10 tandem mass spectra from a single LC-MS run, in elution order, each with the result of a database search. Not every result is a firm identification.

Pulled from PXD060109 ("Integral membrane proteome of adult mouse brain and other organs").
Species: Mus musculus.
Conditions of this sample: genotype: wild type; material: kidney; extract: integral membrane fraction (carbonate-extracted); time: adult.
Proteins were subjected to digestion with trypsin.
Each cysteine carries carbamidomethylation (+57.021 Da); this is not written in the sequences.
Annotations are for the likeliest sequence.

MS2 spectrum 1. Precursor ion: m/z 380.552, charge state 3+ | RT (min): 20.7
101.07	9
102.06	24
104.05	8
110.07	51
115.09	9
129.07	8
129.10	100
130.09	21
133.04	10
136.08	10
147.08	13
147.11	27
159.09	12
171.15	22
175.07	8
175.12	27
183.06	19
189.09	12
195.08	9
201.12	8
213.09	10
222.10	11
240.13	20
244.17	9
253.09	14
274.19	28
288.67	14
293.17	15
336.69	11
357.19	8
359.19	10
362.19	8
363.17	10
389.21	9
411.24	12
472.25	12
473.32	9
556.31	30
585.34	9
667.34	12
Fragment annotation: {"y1 +K": 147.11, "y2 +P": 244.17, "y5 +PQS": 556.31, "y1-18": 129.10, "y1-17": 130.09, "y6-17": 667.34, "a2": 171.15, "imm Q": 101.07, "imm E": 102.06}
Rank 1: VVEKQPQSPK 0.90
Residues whose order the peaks leave open: V1-Q5, P6-S8

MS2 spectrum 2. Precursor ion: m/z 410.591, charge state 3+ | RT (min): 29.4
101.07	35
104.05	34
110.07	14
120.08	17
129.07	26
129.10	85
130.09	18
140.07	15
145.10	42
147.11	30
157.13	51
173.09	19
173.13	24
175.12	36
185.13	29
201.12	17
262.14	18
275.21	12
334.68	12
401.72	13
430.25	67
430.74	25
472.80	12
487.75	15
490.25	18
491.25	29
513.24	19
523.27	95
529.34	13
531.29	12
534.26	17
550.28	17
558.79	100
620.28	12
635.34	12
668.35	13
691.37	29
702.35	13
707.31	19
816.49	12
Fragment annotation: {"y1 +K": 147.11, "y2 +K": 275.21, "y7": 816.49, "y8^2+ +K": 472.80, "y9^2+ +L": 529.34, "b2 +TA": 173.09, "y1-18": 129.10, "y1-17": 130.09, "a2": 145.10}
Rank 1: TALKNNSIIKK 0.90
Residues whose order the peaks leave open: T1-A2, N5-I9

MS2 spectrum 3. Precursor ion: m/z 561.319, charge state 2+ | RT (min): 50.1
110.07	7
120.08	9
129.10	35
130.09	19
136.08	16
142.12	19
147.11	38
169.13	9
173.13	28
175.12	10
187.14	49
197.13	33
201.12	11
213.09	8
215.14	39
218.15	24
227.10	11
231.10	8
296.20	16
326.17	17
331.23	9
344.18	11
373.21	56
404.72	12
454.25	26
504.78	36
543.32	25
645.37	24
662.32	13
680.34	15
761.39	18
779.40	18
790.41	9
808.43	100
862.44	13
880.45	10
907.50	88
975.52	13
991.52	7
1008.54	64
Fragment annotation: {"y1 +K": 147.11, "y5": 645.37, "y6 +Y": 808.43, "y6^2+": 404.72, "y7 +V": 907.50, "y7^2+": 454.25, "y8 +T": 1008.54, "y8^2+": 504.78, "b2 +IT": 215.14, "b8": 975.52, "y1-18": 129.10, "y1-17": 130.09, "y8-17": 991.52, "b2-18": 197.13, "b3-18": 296.20, "a2": 187.14, "internal TV-28": 173.13, "internal TV": 201.12, "imm Y": 136.08}
Rank 1: ITVYNRLDK 0.99
Residues whose order the peaks leave open: N5-D8

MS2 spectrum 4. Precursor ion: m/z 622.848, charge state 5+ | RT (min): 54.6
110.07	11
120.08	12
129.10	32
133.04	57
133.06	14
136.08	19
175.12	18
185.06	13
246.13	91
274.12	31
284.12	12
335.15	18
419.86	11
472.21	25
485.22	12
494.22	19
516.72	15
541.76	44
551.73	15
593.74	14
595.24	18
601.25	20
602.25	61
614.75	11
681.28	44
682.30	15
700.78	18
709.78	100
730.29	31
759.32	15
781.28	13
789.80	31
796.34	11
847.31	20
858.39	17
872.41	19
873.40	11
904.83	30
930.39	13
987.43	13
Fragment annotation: {"y1 +R": 175.12, "y2 +C": 335.15, "y3 +H": 472.21, "y4 +E": 601.25, "y5 +E": 730.29, "y6 +K": 858.39, "y7 +E": 987.43, "y7^2+": 494.22, "y8^2+ +D": 551.73, "y9^2+ +S": 595.24, "y11^2+ +DG": 681.28, "y12^2+ +G": 709.78, "y13^2+ +C": 789.80, "y14^2+ +D": 847.31, "y15^2+ +D": 904.83, "b2 +CI": 274.12, "b6": 759.32, "b7 +L": 872.41, "b8^2+ +C": 516.72, "b10^2+ +NG": 602.25, "y7-18^2+": 485.22, "y10-18^2+": 614.75, "y13-17^2+": 781.28, "b10-17^2+": 593.74, "a1": 133.04, "a2": 246.13, "imm H": 110.07, "imm Y": 136.08}
Rank 1: CIYGHQLCNGVDDCGDGSDEKEEHCR 0.99
Residues whose order the peaks leave open: C1-I2, Y3-Q6, N9-G10, D16-G17

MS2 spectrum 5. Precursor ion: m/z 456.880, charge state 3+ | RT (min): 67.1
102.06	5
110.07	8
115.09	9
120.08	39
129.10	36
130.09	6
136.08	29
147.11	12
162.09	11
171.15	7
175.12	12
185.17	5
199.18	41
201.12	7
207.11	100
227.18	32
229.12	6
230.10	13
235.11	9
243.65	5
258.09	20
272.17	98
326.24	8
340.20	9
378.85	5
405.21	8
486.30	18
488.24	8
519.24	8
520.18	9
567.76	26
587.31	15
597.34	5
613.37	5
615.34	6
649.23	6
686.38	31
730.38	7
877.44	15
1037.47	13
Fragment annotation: {"y1 +K": 147.11, "y4 +PNK": 486.30, "y4^2+": 243.65, "y5 +E": 615.34, "y6 +D": 730.38, "y7 +F": 877.44, "y8 +C": 1037.47, "y8^2+": 519.24, "y9^2+ +P": 567.76, "y9^3+": 378.85, "b2 +SF": 235.11, "y1-18": 129.10, "y1-17": 130.09, "y5-18": 597.34, "a2": 207.11, "internal PNK": 340.20, "internal PCFD": 520.18, "internal PCFDE": 649.23, "imm E": 102.06, "imm F": 120.08}
Rank 1: SFPCFDEPNKK 0.99
Residues whose order the peaks leave open: S1-F2, P8-K10

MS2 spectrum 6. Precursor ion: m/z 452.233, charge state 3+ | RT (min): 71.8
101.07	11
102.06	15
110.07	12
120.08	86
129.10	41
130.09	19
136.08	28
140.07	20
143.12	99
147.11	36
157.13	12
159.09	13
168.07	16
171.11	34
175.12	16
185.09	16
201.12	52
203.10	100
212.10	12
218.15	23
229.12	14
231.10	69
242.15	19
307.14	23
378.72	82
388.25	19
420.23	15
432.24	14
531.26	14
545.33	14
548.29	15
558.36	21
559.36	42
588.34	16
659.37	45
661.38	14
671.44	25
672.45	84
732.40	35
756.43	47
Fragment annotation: {"y1 +K": 147.11, "y4 +AGL": 388.25, "y6 +EA": 588.34, "y7 +A": 659.37, "y8 +P": 756.43, "y8^2+": 378.72, "b2 +DI": 229.12, "y1-18": 129.10, "y1-17": 130.09, "a2": 201.12, "internal AGL": 242.15, "imm E": 102.06}
Rank 1: DIEPGSPAEAAGLK 0.90
Residues whose order the peaks leave open: D1-I2, E3-S6, E9-A10, A11-L13

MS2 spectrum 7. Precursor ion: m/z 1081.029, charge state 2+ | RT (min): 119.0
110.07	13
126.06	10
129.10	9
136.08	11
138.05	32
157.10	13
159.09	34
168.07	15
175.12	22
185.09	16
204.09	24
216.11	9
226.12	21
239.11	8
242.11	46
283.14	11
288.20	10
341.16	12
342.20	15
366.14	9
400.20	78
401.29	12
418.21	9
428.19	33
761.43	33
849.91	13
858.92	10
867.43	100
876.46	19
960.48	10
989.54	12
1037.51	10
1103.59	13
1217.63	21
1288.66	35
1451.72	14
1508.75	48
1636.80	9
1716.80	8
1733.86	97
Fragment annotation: {"y1 +R": 175.12, "y2 +L": 288.20, "y3 +I": 401.29, "y6 +CSI": 761.43, "y7 +D": 876.46, "y8 +L": 989.54, "y9 +N": 1103.59, "y10 +N": 1217.63, "y11 +A": 1288.66, "y12 +Y": 1451.72, "y13 +G": 1508.75, "y14 +Q": 1636.80, "y15 +P": 1733.86, "y15^2+": 867.43, "y16^2+ +W": 960.48, "y18^2+ +PG": 1037.51, "b2 +SP": 185.09, "b3 +G": 242.11, "b4 +W": 428.19, "y15-17^2+": 858.92, "a2": 157.10, "a4": 400.20, "internal PQ": 226.12, "internal PQG": 283.14, "internal PGW": 341.16, "imm Y": 136.08, "imm W": 159.09}
Rank 1: SPGWPQGYANNLDCSIILR 0.99
Residues whose order the peaks leave open: C14-I16

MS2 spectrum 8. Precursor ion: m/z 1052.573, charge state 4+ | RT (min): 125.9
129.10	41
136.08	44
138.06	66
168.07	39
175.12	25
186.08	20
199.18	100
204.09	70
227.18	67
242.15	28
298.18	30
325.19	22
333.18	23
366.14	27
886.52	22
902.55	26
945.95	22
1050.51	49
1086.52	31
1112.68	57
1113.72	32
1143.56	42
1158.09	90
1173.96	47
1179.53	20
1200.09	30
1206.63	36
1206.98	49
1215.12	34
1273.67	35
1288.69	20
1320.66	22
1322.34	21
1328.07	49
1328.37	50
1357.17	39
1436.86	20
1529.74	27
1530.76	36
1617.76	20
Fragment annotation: {"y10": 1288.69, "y19^2+": 1158.09, "y20^2+ +N": 1215.12, "y31^3+": 1206.63, "b2 +LI": 227.18, "b8": 902.55, "b10 +PI": 1112.68, "b13 +PVQ": 1436.86, "y1-18": 129.10, "y17-17^2+": 1050.51, "a2": 199.18, "internal PVQ": 325.19, "imm Y": 136.08}
Rank 1: LIYTVVGRPIPVQQTLNPTSEQIEELHQTYLEELKK 0.60

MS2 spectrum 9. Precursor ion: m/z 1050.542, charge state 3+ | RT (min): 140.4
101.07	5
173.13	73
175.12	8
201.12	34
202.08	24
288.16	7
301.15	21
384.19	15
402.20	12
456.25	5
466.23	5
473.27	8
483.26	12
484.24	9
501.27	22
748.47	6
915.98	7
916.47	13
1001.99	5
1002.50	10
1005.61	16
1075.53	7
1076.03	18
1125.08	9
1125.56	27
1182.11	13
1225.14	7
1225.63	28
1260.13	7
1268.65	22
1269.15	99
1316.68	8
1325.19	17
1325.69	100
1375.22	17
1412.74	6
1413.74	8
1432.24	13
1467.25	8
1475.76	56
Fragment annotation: {"y1 +R": 175.12, "y6": 748.47, "y8 +KE": 1005.61, "y11 +YED": 1412.74, "y14^2+ +RFD": 915.98, "y16^2+ +GD": 1001.99, "y17^2+ +F": 1075.53, "y21^2+": 1268.65, "y22^2+ +I": 1325.19, "b2 +TV": 201.12, "b3 +S": 288.16, "b4 +N": 402.20, "b5 +V": 501.27, "y21-17^2+": 1260.13, "y22-17^2+": 1316.68, "b4-18": 384.19, "b5-18": 483.26, "b5-17": 484.24, "a2": 173.13, "a5": 473.27, "internal SN": 202.08, "internal VSN": 301.15, "y14^2+ M+1": 916.47, "y16^2+ M+1": 1002.50, "y17^2+ M+1": 1076.03, "y11 M+1": 1413.74}
Rank 1: TVSNVISSIVFGDRFDYEDKEFLSLLR 0.99
Residues whose order the peaks leave open: T1-V2, S7-V10, G12-D13, R14-D16, Y17-D19, K20-E21, F22-L26

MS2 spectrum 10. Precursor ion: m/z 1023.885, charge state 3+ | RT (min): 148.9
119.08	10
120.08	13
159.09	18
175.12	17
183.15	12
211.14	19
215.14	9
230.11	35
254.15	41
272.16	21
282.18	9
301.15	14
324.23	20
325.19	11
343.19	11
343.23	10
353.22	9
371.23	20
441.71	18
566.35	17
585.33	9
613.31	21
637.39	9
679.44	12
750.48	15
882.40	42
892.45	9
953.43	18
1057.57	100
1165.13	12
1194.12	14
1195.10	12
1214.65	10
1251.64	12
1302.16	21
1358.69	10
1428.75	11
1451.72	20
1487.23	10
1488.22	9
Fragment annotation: {"b2 +TQ": 230.11, "b3 +A": 301.15}
Rank 1: TQAQTIVSVLSTLSNVSLDTIYKEMVTK 0.60